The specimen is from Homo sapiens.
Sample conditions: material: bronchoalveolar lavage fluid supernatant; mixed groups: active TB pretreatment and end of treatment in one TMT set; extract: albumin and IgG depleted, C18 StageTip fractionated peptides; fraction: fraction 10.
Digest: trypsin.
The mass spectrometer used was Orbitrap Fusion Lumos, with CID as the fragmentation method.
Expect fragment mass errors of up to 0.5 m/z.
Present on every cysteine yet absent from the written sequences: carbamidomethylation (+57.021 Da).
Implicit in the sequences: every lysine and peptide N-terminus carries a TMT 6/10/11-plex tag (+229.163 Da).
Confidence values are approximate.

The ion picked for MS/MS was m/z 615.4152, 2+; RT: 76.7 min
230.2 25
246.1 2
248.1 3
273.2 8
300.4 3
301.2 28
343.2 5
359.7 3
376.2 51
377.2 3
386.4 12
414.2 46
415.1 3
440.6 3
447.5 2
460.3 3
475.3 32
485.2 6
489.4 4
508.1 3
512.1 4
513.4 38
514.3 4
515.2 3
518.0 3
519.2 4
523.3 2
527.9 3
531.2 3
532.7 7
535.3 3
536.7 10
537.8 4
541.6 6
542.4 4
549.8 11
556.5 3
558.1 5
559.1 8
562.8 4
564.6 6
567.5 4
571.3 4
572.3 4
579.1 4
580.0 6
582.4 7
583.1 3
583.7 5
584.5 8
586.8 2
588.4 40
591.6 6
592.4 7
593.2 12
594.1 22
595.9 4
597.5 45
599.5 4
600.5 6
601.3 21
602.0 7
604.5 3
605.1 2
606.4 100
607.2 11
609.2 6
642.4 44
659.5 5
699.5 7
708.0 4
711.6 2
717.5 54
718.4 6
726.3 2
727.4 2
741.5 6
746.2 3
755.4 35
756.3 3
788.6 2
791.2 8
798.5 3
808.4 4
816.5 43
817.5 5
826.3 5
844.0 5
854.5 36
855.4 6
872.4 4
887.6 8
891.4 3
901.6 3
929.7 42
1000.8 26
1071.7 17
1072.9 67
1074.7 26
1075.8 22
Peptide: ALVELVK [99%]
Molecular formula: C52[13C]8H106N10[15N]2O14; Calculated mass: 1228.8161 Da; Precursor error: -0.2 ppm; Explained intensity: 53%; Source protein: Albumin (ALB, P02768); Taxon: Homo sapiens; Precursor neutral mass: 1228.816 Da; Specificity: one end was not made by the enzyme; Order not fixed by the main ion series: none
Peak identities: a1 273.2, b1 301.2, y1 376.2, y1 isotope 377.2, a2 386.4, b2 414.2, b2 isotope 415.1, y2 475.3, a3 485.2, b3 513.4, b3 isotope 514.3, y3 588.4, precursor-H2O²⁺ 606.4, b4 642.4, y4-H2O 699.5, y4 717.5, y4 isotope 718.4, b5 755.4, b5 isotope 756.3, y5-H2O 798.5, y5 816.5, y5 isotope 817.5, b6 854.5, b6 isotope 855.4, y6 929.7